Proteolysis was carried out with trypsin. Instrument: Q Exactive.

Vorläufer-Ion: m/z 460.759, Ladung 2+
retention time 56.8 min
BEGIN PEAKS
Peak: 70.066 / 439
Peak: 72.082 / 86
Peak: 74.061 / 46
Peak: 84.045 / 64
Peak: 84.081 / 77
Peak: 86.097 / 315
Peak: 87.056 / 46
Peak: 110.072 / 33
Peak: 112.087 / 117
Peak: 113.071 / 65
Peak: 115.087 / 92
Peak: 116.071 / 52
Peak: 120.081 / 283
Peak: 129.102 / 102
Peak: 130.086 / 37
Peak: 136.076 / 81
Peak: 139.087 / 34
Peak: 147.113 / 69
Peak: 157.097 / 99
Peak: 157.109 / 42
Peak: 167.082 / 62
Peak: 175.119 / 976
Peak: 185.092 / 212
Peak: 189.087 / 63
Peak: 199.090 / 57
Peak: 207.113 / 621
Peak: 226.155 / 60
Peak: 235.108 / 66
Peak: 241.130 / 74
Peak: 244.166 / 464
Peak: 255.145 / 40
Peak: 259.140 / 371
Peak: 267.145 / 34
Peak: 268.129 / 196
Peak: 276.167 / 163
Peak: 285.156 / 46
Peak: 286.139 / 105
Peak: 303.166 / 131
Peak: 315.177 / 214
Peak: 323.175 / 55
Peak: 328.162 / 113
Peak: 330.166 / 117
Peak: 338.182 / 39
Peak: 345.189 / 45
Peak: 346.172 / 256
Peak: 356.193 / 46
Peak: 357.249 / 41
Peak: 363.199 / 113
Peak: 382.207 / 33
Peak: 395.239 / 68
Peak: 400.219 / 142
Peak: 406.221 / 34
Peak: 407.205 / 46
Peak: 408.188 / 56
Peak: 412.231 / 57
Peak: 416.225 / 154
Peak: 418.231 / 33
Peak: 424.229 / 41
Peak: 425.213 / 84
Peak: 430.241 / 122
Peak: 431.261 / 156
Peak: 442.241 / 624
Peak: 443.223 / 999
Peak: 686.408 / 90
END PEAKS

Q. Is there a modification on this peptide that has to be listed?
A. No, none.

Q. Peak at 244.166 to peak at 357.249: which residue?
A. The residue mass of leucine or isoleucine (L/I) is 113.084, which matches the gap of 113.083.

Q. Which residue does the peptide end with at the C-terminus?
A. K, lysine.

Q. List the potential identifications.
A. SFTDLLPK
Estimated confidence: fairly confident

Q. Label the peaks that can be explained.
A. Imm-P (70.066), Imm-T (74.061), Imm-K-17 (84.081), Imm-L/I (86.097), Imm-F (120.081), y1-18 (129.102), y1-17 (130.086), y1 (147.113), a2 (207.113), y2-18 (226.155), b2 (235.108), y2 (244.166), internal TDL (330.166), y3 (357.249), y6 (686.408)

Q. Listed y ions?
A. y1, y2, y3 and y6.

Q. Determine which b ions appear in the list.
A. b2.

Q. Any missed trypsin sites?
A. The peptide contains none.

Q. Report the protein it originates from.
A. DNA replication and repair protein RecF (recF, A0AAE6IR10, Treponema phagedenis), residues 314 to 321.